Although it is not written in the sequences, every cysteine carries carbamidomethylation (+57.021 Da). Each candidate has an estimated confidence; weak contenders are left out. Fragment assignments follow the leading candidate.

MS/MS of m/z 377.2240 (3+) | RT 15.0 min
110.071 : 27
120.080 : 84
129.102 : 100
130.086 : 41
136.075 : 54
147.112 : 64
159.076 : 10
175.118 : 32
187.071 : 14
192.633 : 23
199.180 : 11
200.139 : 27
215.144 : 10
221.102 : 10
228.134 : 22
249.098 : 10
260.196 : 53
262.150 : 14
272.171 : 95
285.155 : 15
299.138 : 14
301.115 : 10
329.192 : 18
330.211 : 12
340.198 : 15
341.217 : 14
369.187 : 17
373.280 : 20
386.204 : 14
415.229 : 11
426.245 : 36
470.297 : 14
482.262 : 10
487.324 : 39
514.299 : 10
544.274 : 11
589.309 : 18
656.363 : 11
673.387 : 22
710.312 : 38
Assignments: y1 at 147.11, y2 at 260.20, y3 at 373.28, y4 at 487.32, y6 at 673.39, b6 at 514.30, y1-18 at 129.10, y1-17 at 130.09, y4-17 at 470.30, y6-17 at 656.36, internal-GEN at 301.12, internal-NLL at 341.22
Candidate peptides:
1) VKGATGENLLK - 99%
Mods: none
Theoretical neutral mass: 1128.6503 Da
Intensity explained: 37%
Backbone bonds with an ion: 6 of 10

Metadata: Digestion protease: trypsin. Instrument: LTQ Orbitrap; fragmentation: HCD.